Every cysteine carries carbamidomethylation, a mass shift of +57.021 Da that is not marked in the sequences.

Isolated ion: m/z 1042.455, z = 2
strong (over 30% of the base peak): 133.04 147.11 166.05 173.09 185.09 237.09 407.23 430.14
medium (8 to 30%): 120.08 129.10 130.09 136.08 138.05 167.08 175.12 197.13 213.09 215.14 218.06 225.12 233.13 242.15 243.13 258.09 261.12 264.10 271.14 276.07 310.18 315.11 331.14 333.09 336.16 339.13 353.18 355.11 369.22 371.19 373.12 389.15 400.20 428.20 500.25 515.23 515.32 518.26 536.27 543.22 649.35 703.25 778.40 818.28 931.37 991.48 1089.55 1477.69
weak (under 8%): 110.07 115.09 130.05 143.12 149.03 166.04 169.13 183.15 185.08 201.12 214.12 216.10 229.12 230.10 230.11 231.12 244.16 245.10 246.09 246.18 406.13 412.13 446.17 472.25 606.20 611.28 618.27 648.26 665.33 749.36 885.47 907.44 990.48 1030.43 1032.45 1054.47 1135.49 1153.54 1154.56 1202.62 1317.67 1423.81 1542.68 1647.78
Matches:
- DPCGLCDIVM[+15.9949]EELEPYK - 99%
Molecular formula: C88H138N20O32S3; Theoretical neutral mass: 2082.8948 Da; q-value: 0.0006; Protein match: acetyl-CoA C-acetyltransferase (LOC118276445, A0A2H1V442); Residues: 438-454; Measured neutral mass: 2082.895 Da; Order not shown by the fragments: D1-P2
Fragment ions: 129.10 -> y1-H2O | 130.09 -> y1-NH3 | 133.04 -> Imm-C(cam) | 136.08 -> Imm-Y | 147.11 -> y1 | 185.09 -> a2 | 213.09 -> b2 | 310.18 -> y2 | 315.11 -> PCG internal | 331.14 -> CGL internal | 355.11 -> b3-H2O | 373.12 -> b3 | 389.15 -> LCD internal | 406.13 -> M[+15.9949]EE internal | 407.23 -> y3 | 412.13 -> b4-H2O | 428.20 -> PCGL internal | 430.14 -> b4 | 446.17 -> GLCD internal | 515.23 -> a5 | 518.26 -> y4-H2O | 536.27 -> y4 | 543.22 -> b5 | 649.35 -> y5 | 703.25 -> b6 | 778.40 -> y6 | 818.28 -> b7 | 907.44 -> y7 | 990.48 -> y8-CH4SO | 991.48 -> y8-CH4SO+i | 1030.43 -> b9 | 1054.47 -> y8 | 1089.55 -> y9-CH4SO | 1153.54 -> y9 | 1477.69 -> y12-CH4SO | 1647.78 -> y14-CH4SO

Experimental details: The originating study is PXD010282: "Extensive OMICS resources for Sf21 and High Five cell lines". Species in the dataset: Spodoptera frugiperda and Trichoplusia ni. Sample details: strain: Sf21; material: cells; extract: tryptic peptides, high pH reversed-phase prefractionated; method: MaxQuant Andromeda peak list, HCD FTMS. Proteolysis: trypsin. Processing: isotope clusters collapsed and converted to charge 1; other peaks left as measured.